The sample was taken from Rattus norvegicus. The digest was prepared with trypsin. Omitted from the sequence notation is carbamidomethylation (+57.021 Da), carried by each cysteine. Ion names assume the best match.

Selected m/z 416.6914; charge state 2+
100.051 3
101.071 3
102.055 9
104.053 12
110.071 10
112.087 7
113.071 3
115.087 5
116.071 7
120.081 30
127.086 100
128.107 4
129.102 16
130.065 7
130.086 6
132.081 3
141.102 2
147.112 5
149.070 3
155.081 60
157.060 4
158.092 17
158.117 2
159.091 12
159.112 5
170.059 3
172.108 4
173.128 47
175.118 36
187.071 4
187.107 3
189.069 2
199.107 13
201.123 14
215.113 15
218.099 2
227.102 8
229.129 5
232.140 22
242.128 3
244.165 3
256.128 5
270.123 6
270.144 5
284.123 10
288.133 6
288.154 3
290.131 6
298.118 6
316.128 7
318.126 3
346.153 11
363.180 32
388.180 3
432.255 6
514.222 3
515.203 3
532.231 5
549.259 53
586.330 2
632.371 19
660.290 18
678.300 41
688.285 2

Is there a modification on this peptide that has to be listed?
Nope.

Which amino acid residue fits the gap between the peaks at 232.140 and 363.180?
The separation is 131.040, consistent with methionine (M) at residue mass 131.040.

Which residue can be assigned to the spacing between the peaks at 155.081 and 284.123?
Subtraction gives 129.042, which matches the residue mass of glutamate (E) (129.043).

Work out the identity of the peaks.
175.118	y(1) +R
232.140	y(2) +G
363.180	y(3) +M
549.259	y(4) +W
678.300	y(5) +E
388.180	y(6)^2+ +P
155.081	b(2) +GP
284.123	b(3) +E
158.092	y(1)-NH3
215.113	y(2)-NH3
346.153	y(3)-NH3
532.231	y(4)-NH3
660.290	y(5)-H2O
127.086	a(2)
256.128	a(3)
189.069	internal MG
199.107	internal PE-CO
227.102	internal PE
288.133	internal EW-CO
290.131	internal WM-CO
298.118	internal EW-H2O
316.128	internal EW
318.126	internal WM
102.055	Imm-E
104.053	Imm-M
112.087	Imm-R-NH3
159.091	Imm-W

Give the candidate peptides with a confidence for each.
GPEWMGR
Posterior probability: 99%

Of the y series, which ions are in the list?
y1, y2, y3, y4, y5 and y6.